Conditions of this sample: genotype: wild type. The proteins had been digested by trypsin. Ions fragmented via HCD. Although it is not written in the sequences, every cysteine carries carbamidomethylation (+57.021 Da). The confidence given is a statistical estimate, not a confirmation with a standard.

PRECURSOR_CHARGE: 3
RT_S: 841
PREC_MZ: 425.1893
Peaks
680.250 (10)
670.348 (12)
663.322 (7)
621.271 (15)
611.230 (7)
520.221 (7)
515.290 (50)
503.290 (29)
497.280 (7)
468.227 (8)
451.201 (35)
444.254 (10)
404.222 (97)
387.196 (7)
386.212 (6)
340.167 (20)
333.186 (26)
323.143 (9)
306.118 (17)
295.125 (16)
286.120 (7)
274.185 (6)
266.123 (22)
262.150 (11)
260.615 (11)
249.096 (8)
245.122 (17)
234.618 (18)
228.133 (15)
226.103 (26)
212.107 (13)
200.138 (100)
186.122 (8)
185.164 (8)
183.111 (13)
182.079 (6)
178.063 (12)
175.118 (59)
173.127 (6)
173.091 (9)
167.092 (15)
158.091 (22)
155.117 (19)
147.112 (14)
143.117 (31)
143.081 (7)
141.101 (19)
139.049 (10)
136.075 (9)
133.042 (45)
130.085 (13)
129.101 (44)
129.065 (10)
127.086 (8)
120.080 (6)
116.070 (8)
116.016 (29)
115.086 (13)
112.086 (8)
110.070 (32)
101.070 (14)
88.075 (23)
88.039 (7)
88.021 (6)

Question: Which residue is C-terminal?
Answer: Arginine (R).

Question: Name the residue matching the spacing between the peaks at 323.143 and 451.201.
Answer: They sit 128.058 apart, and that matches glutamine (Q) (residue mass 128.059).

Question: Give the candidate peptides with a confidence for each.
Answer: HQGQCCVAASR
Est. probability: 0.99
Alternatives: none in contention

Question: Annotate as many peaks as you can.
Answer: 101.070 imm(Q) | 110.070 imm(H) | 112.086 imm(R-NH3) | 133.042 imm(C(cam)) | 158.091 y(1)-NH3 | 175.118 y(1) | 226.103 b(4)^2 | 245.122 y(2)-NH3 | 249.096 b(2)-NH3 | 262.150 y(2) | 266.123 b(2) | 306.118 b(5)^2 | 323.143 b(3) | 333.186 y(3) | 386.212 y(4)-H2O | 387.196 y(4)-NH3 | 404.222 y(4) | 451.201 b(4) | 503.290 y(5) | 611.230 b(5) | 663.322 y(6)